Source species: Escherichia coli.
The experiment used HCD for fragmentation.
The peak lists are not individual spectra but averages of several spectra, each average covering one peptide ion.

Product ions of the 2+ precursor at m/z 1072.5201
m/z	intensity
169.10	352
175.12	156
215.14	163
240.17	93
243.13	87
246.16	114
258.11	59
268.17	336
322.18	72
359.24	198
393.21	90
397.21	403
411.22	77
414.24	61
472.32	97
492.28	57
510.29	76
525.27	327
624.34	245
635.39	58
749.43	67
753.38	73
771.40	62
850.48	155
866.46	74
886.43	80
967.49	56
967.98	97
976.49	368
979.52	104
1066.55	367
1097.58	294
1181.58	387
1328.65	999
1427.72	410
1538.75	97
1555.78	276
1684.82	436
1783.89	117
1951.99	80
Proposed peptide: ISC(+57.02)VEQVFDSETNYILAR (prob. 0.99)
Elemental formula: C93H146N24O32S; Intensity explained: 57%; Bond coverage: 15 of 17
Peak assignments:
- y1, 175.12
- y2, 246.16
- y3, 359.24
- y4, 472.32
- y5, 635.39
- y6, 749.43
- y7, 850.48
- y8, 979.52
- y9, 1066.55
- y10, 1181.58
- y11, 1328.65
- y12, 1427.72
- y13, 1555.78
- y14, 1684.82
- y15, 1783.89
- y9-NH3^2+, 525.27
- y13-NH3, 1538.75
- int EQ, 258.11